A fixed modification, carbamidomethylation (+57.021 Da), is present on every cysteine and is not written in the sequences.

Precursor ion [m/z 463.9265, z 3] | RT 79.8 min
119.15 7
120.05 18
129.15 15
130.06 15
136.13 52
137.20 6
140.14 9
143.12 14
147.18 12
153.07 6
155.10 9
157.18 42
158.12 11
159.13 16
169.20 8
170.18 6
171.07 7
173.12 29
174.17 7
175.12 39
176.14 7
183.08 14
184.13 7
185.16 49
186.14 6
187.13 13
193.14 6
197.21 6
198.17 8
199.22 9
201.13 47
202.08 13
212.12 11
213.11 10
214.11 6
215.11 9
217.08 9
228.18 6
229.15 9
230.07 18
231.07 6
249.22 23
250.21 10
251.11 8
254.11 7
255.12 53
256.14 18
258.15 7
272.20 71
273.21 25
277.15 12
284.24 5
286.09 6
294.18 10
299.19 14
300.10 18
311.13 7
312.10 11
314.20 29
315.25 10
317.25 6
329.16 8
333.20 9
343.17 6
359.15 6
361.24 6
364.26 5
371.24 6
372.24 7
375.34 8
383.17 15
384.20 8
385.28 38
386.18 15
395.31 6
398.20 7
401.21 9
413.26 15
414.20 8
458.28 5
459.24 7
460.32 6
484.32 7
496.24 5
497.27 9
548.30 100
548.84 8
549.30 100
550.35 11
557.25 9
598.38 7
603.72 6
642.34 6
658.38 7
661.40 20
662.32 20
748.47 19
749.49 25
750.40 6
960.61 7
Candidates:
1. IAEVTQSIYIPR: near certain, 99%
Molecular formula: C63H104N16O19
Matched intensity: 36%
Cleavages seen: 9 of 11
Taxon: Prymnesium parvum
Order not shown by the fragments: I1-A2, T5-Q6
Assigned peaks: y1 175.12; y2 272.20; y3 385.28; y3^2+ 193.14; y4 548.30; y5 661.40; y6 748.47; b2 185.16; b3 314.20; b4 413.26; b6 642.34; y2-NH3 255.12; b4-H2O 395.31; a2 or y1-H2O 157.18; imm(Y) 136.13

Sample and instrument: The sample under study is from Prymnesium parvum. Conditions of this sample: strain: 12B1; material: lyophilized cell pellet; extract: tryptic peptides (urea/SDS lysate). The peptides come from proteins digested with trypsin. These are HCD spectra acquired on Orbitrap Fusion. Fragments were measured at unit resolution, so match them within 0.5 m/z.